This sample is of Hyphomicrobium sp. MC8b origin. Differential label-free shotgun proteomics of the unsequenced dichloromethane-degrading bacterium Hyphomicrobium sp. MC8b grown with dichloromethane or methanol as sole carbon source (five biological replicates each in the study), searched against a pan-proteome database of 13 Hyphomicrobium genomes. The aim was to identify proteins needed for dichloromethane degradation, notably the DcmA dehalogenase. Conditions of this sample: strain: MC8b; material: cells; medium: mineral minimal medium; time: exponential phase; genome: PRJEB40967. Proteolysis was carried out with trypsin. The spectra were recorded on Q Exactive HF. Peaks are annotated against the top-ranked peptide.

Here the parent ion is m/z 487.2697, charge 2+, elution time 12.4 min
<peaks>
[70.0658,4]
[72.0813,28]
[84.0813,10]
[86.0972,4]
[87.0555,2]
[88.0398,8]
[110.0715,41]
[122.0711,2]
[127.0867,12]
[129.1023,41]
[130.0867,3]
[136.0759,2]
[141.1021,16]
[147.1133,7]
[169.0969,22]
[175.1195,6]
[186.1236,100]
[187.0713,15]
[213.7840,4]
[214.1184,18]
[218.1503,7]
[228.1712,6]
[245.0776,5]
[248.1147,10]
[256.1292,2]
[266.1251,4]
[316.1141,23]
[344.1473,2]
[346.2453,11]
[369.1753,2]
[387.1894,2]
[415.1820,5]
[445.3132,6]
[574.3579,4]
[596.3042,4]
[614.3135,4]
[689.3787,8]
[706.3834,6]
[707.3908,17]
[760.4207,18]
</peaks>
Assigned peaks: 147.11 = y1 +K | 218.15 = y2 +A | 346.25 = y3 +K | 445.31 = y4 +V | 574.36 = y5 +E | 689.38 = y6 +D | 760.42 = y7 +A | 214.12 = b2 +NV | 129.10 = y1-H2O | 130.09 = y1-NH3 | 87.06 = a1 | 186.12 = a2 | 187.07 = int AD | 228.17 = int VK | 245.08 = int DE | 316.11 = int ADE | 344.15 = int DEV | 415.18 = int VADE | 72.08 = immonium V | 84.08 = immonium K-NH3 | 88.04 = immonium D
Proposed sequence: NVADEVKAK
How sure: 99%
Formula: C41H72N12O15
Theoretical neutral mass: 972.5240 Da
Share of listed intensity explained: 67%
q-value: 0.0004
Protein: Elongation factor G (fusA, N0B7G1)
Observed mass: 972.525 Da